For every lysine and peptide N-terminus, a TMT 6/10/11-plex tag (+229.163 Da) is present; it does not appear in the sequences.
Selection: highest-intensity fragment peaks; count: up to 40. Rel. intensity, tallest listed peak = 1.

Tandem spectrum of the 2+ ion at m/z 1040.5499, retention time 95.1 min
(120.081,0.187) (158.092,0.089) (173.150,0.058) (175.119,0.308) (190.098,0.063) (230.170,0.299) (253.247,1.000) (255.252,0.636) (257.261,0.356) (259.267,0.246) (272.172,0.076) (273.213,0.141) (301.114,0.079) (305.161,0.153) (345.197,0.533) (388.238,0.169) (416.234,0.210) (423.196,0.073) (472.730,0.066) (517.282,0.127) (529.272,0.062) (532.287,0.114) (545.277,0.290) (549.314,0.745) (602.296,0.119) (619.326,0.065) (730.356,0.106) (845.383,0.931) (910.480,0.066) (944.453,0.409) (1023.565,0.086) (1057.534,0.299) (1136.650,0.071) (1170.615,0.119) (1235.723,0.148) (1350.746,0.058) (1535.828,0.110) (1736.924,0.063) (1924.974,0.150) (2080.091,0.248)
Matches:
#1 DAEGQDVLLFVDNIFR - 0.99
Modifications: only the fixed ones
Formula: C91[13C]4H147N22[15N]O29
Theoretical neutral mass: 2079.0840 Da
Matched intensity: 67%
Bonds covered: 11 of 15
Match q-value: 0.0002
Observed mass: 2079.085 Da
Stretches of unproven order: F10-D12, N13-F15
Fragment matches: 120.081 = immonium F; 158.092 = y1-NH3; 175.119 = y1; 230.170 = cleaved tag; 301.114 = int. GQD; 305.161 = y2-NH3; 345.197 = b1; 388.238 = a2; 416.234 = b2; 517.282 = a3; 532.287 = y4-NH3; 545.277 = b3; 549.314 = y4; 602.296 = b4; 730.356 = b5; 845.383 = b6; 910.480 = y7; 944.453 = b7; 1023.565 = y8; 1057.534 = b8; 1136.650 = y9; 1170.615 = b9; 1235.723 = y10; 1350.746 = y11; 1535.828 = y13; 2080.091 = prec

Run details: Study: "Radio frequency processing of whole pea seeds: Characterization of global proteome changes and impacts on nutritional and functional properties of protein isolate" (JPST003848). The specimen is from Lathyrus oleraceus subsp. oleraceus. Conditions of this sample: material: seed protein isolate. The digestion used trypsin. The data come from Q Exactive.